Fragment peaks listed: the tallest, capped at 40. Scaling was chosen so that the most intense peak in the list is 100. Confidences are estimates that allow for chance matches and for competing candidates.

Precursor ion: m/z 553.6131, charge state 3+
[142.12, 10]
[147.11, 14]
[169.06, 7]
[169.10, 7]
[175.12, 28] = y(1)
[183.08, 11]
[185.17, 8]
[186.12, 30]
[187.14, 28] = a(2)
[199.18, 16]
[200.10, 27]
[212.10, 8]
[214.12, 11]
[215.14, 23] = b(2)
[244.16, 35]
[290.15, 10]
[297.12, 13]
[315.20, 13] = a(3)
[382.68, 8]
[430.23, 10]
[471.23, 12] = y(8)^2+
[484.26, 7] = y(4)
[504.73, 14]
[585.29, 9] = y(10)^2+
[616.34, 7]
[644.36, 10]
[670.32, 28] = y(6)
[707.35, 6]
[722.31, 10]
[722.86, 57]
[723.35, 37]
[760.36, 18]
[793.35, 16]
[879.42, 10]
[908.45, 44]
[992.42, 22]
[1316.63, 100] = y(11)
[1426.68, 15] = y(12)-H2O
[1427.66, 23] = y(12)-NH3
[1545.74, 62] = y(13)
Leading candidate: LTQFLDRN[+0.9840]GEAHTR - 99%
Calculated mass: 1657.8172 Da
Explained intensity: 42%
Bonds covered: 8 of 13
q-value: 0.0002
Protein match: Calcium/calmodulin-dependent protein kinase type II (unc-43, O62305)
Location: 672-685
Taxon: Caenorhabditis elegans
Order not shown by the fragments: L5-D6, R7-N8, G9-E10, A11-T13

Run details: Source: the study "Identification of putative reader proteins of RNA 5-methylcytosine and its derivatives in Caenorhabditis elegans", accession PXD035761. The sample is from Caenorhabditis elegans. The sample: material: whole worm lysate, RNA bait pulldown; time: gravid adult; medium: NGM plates with E. coli HB101. Protease for the digest: trypsin. The peptides were measured on Q Exactive. The peak lists were processed by MaxQuant, which moves fragments of known charge to their 1+ m/z.